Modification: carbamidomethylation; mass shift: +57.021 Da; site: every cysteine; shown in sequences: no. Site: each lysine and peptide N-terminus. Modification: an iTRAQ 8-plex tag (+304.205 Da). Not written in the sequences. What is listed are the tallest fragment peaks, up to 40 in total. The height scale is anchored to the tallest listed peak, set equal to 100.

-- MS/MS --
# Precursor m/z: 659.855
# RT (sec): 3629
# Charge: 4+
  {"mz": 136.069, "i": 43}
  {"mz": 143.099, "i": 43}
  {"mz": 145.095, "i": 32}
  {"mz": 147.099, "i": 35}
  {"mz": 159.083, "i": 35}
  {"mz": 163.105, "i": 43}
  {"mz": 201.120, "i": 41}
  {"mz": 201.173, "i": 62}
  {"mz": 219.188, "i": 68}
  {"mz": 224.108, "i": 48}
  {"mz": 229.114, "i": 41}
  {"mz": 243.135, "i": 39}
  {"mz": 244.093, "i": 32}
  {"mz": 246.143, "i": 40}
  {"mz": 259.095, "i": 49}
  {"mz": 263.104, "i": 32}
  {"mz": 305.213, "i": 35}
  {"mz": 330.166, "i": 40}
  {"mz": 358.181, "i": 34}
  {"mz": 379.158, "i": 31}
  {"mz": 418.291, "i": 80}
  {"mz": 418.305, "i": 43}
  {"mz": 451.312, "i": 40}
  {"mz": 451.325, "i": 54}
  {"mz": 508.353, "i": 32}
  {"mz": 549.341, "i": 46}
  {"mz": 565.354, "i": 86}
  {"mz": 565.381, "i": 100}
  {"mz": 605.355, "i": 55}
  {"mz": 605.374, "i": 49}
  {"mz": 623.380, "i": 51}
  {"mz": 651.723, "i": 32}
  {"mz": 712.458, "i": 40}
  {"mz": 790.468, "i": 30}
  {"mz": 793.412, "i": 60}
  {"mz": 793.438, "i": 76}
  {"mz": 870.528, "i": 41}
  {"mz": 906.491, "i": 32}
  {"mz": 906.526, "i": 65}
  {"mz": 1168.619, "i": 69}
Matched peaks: 451.31 -> y1 +K, 565.35 -> y3 +GG, 418.29 -> b1 +I, 549.34 -> b2 +M, 793.41 -> b4 +ED, 906.49 -> b5 +L, 305.21 -> intact tag
Candidate peptides:
1. IMEDLFDLDQLESAFGGK	0.90
Mods: only the fixed ones
Explained intensity: 20%
Cleavages seen: 6 of 17
Precursor neutral mass: 2635.391 Da
Residues the ladder does not order: E3-D4, F6-F15

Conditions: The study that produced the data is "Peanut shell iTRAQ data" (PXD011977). The sample was taken from Arachis hypogaea. Sample conditions: run type: fraction series; material: shell; extract: high-pH reversed-phase peptide fraction; itraq channels: mixed treatment conditions. Protease used: trypsin. The mass spectrometer was TripleTOF 5600.